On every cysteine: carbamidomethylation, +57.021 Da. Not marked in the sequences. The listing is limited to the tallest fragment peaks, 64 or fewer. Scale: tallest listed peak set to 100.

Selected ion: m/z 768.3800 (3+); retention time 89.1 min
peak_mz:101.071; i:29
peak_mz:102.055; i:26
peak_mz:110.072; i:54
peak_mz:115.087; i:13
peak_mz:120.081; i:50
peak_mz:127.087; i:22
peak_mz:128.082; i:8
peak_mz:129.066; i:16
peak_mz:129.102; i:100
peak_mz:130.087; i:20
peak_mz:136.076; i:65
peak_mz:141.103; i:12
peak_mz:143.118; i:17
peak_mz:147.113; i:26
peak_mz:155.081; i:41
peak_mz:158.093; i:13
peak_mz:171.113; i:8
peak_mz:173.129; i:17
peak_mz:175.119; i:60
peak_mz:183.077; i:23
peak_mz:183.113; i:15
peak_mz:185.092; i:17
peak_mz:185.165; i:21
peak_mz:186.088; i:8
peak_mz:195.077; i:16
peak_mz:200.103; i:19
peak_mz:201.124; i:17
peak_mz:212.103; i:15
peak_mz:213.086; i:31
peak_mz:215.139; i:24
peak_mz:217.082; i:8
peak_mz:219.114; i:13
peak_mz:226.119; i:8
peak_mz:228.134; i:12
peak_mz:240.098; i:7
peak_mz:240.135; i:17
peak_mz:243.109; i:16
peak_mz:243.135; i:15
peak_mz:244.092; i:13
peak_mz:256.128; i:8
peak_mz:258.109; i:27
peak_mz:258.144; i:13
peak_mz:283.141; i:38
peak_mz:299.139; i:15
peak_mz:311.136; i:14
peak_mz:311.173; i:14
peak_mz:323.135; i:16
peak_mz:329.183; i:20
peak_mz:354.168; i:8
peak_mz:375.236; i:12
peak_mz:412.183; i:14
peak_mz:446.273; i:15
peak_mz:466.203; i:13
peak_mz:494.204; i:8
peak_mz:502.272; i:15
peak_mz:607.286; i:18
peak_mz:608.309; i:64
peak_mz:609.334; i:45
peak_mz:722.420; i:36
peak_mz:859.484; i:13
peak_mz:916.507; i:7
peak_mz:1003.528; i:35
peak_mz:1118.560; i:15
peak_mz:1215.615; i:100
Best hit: [+43.0058]-M[+15.9949]TAQELANGIPDSGHLYASIR
Confidence: high
Modified residues: carbamylation on the N-terminus and oxidation on M1; Calculated monoisotopic mass: 2302.1012 Da; Mass error: +7.4 ppm; Share of listed intensity explained: 43%; Cleavages seen: 10 of 20; Protein: Presequence protease, mitochondrial (PITRM1, Q5JRX3); Protein positions: 705-725; Taxon: Homo sapiens; Measured neutral mass: 2302.118 Da; Residues whose order the peaks leave open: M1-I10, S19-I20
Annotated peaks:
peak_mz:101.071; i:29; annotation:imm Q
peak_mz:102.055; i:26; annotation:imm E
peak_mz:110.072; i:54; annotation:imm H
peak_mz:115.087; i:13; annotation:n/a
peak_mz:120.081; i:50; annotation:n/a
peak_mz:127.087; i:22; annotation:n/a
peak_mz:128.082; i:8; annotation:n/a
peak_mz:129.066; i:16; annotation:n/a
peak_mz:129.102; i:100; annotation:n/a
peak_mz:130.087; i:20; annotation:n/a
peak_mz:136.076; i:65; annotation:imm Y
peak_mz:141.103; i:12; annotation:n/a
peak_mz:143.118; i:17; annotation:n/a
peak_mz:147.113; i:26; annotation:n/a
peak_mz:155.081; i:41; annotation:n/a
peak_mz:158.093; i:13; annotation:y1-NH3
peak_mz:171.113; i:8; annotation:n/a
peak_mz:173.129; i:17; annotation:n/a
peak_mz:175.119; i:60; annotation:y1
peak_mz:183.077; i:23; annotation:n/a
peak_mz:183.113; i:15; annotation:n/a
peak_mz:185.092; i:17; annotation:n/a
peak_mz:185.165; i:21; annotation:n/a
peak_mz:186.088; i:8; annotation:n/a
peak_mz:195.077; i:16; annotation:n/a
peak_mz:200.103; i:19; annotation:n/a
peak_mz:201.124; i:17; annotation:n/a
peak_mz:212.103; i:15; annotation:n/a
peak_mz:213.086; i:31; annotation:n/a
peak_mz:215.139; i:24; annotation:n/a
peak_mz:217.082; i:8; annotation:n/a
peak_mz:219.114; i:13; annotation:n/a
peak_mz:226.119; i:8; annotation:n/a
peak_mz:228.134; i:12; annotation:n/a
peak_mz:240.098; i:7; annotation:n/a
peak_mz:240.135; i:17; annotation:n/a
peak_mz:243.109; i:16; annotation:internal-ANG
peak_mz:243.135; i:15; annotation:n/a
peak_mz:244.092; i:13; annotation:n/a
peak_mz:256.128; i:8; annotation:n/a
peak_mz:258.109; i:27; annotation:n/a
peak_mz:258.144; i:13; annotation:n/a
peak_mz:283.141; i:38; annotation:n/a
peak_mz:299.139; i:15; annotation:n/a
peak_mz:311.136; i:14; annotation:n/a
peak_mz:311.173; i:14; annotation:n/a
peak_mz:323.135; i:16; annotation:n/a
peak_mz:329.183; i:20; annotation:n/a
peak_mz:354.168; i:8; annotation:n/a
peak_mz:375.236; i:12; annotation:y3
peak_mz:412.183; i:14; annotation:n/a
peak_mz:446.273; i:15; annotation:y4
peak_mz:466.203; i:13; annotation:n/a
peak_mz:494.204; i:8; annotation:internal-PDSGH
peak_mz:502.272; i:15; annotation:y9++
peak_mz:607.286; i:18; annotation:internal-PDSGHL
peak_mz:608.309; i:64; annotation:y11++
peak_mz:609.334; i:45; annotation:y5
peak_mz:722.420; i:36; annotation:y6
peak_mz:859.484; i:13; annotation:y7
peak_mz:916.507; i:7; annotation:y8
peak_mz:1003.528; i:35; annotation:y9
peak_mz:1118.560; i:15; annotation:y10
peak_mz:1215.615; i:100; annotation:y11

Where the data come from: The sample derives from Homo sapiens. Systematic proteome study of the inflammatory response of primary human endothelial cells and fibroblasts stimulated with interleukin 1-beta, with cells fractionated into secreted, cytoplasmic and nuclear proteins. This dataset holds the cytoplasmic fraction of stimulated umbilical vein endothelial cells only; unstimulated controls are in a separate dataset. Experimental condition: strain: HUVEC (primary human umbilical vein endothelial cells); material: endothelial cells; treatment: interleukin 1-beta; extract: cytoplasmic fraction; method: Q Exactive, data-dependent acquisition, label-free. The sample was digested using trypsin. Peptides were fragmented with HCD.